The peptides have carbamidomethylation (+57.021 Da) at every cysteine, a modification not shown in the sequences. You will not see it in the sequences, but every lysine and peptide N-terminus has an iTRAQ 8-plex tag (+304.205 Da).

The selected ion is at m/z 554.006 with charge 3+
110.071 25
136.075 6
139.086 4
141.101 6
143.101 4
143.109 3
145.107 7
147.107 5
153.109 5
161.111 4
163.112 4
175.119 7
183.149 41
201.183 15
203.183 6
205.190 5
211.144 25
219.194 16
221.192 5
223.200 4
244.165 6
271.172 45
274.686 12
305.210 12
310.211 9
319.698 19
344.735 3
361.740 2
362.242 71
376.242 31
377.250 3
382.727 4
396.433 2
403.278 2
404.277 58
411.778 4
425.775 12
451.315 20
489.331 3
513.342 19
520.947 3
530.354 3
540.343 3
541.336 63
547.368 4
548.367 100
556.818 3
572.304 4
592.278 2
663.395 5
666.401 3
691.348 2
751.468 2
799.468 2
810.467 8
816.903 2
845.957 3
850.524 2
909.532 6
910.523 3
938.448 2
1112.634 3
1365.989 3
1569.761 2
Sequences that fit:
- VHPIVFDPK, probability 99%
Molecular formula: C65[13C]14H126N18[15N]2O18 | Calculated monoisotopic mass: 1658.9969 Da | Bonds covered: 8 of 8 | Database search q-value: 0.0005
Peak assignments: {"y1 +K": 451.315, "y2 +P": 548.367, "y2++": 274.686, "y3 +D": 663.395, "y4 +F": 810.467, "y5 +V": 909.532, "b1 +V": 404.277, "b2 +H": 541.336, "b2++": 271.172, "b3++ +P": 319.698, "b4 +I": 751.468, "b4++": 376.242, "b5 +V": 850.524, "b5++": 425.775, "b7 +FD": 1112.634, "b7++": 556.818, "y2-H2O": 530.354, "a2": 513.342, "internal-PI-CO": 183.149, "internal-PI": 211.144, "internal-PIV": 310.211, "internal-PIVFD": 572.304, "imm H": 110.071, "whole tag": 305.210}

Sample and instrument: Organism(s): Phaeodactylum tricornutum. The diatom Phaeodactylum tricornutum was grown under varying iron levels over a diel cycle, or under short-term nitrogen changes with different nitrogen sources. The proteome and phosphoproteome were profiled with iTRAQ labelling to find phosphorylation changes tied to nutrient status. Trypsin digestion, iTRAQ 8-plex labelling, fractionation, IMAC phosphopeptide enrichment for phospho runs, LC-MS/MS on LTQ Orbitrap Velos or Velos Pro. Proteins were proteolysed with trypsin. MS used: LTQ Orbitrap Velos.